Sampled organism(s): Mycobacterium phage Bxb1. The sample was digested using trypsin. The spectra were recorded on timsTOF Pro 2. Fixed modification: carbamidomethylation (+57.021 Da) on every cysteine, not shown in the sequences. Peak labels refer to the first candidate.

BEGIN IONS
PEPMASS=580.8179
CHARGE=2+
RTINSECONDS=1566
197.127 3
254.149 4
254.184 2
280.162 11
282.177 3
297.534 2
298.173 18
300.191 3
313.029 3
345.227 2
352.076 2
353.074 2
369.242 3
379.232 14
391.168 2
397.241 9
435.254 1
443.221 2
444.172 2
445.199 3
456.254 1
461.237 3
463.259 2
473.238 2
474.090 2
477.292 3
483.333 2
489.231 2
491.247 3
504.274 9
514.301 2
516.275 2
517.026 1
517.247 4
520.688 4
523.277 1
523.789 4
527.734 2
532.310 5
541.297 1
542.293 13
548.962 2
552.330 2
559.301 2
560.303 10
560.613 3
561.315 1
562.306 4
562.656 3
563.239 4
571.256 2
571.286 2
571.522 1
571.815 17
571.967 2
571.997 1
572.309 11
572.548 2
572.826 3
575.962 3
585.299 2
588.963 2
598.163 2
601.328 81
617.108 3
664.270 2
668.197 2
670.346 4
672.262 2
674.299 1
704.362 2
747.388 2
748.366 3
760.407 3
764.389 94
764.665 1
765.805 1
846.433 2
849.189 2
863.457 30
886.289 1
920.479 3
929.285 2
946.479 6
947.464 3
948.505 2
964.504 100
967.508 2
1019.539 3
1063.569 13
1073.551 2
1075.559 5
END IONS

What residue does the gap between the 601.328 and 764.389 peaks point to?
A residue mass of 163.063, that of tyrosine (Y), matches the observed gap of 163.061.

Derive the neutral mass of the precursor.
1159.621 Da, i.e. (m/z − 1.00728) × 2.

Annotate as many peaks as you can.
[(964.504, "y8"), (764.389, "y6"), (601.328, "y5"), (863.457, "y7"), (298.173, "b3"), (571.815, "precursor-H2O^2+"), (379.232, "b4-H2O"), (1063.569, "y9"), (542.293, "b5-H2O"), (280.162, "b3-H2O"), (560.303, "b5"), (504.274, "y4"), (397.241, "b4"), (532.310, "a5"), (282.177, "int(VTV-H2O)"), (197.127, "b2"), (461.237, "int(TVYP)"), (300.191, "int(VTV)"), (489.231, "int(VYPE)"), (846.433, "y7-NH3")]

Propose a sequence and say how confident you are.
PVTVYPEVTR, probability 0.99

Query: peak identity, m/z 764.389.
m/z 764.389 is labelled y6, which refers to the last 6 residues (YPEVTR), charge 1+.

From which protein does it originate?
Head-to-tail stopper (16, Q9B0A5), residues 19 to 28.